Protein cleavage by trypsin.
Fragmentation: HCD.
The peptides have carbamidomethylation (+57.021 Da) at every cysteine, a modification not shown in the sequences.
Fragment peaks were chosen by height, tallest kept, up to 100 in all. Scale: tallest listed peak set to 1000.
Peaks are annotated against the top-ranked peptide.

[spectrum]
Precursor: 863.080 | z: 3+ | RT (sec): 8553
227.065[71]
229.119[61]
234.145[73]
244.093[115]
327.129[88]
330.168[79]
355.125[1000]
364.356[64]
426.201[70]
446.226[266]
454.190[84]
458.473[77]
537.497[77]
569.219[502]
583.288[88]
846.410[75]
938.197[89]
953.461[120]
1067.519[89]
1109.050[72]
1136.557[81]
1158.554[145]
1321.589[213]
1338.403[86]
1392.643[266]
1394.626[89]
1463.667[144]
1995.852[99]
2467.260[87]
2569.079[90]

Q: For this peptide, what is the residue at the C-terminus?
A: Lysine (K)

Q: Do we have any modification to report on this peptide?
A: Yes - cyclisation to pyroglutamate on the N-terminus.

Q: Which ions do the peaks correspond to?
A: 234.145 is y2 +SK, 446.226 is y4 +PD, 583.288 is y5 +H, 1158.554 is y10, 1321.589 is y11 +Y, 1392.643 is y12 +A, 1463.667 is y13 +A, 846.410 is y15 2+ +DL, 953.461 is y17 2+ +LT, 1067.519 is y19 2+ +DI, 227.065 is b2 +[Gln->pyro-Glu]-QD, 355.125 is b3 +Q, 454.190 is b4 +V, 569.219 is b5 +D, 327.129 is a3, 426.201 is a4, 229.119 is internal-DI, 244.093 is internal-DQ, 330.168 is internal-LTD

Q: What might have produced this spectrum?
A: [Gln->pyro-Glu]-QDQVDILTDLAAYFEEIGHPDSK
Reliability: very high

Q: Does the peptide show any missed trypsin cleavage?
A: No site was missed.

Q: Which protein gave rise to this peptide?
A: Spectrin alpha chain, erythrocytic 1 (SPTA1, P02549), residues 740 to 762.

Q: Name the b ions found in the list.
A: b2, b3, b4 and b5.

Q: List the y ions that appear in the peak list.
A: y2, y4, y5, y10, y11, y12, y13, y15, y17 and y19.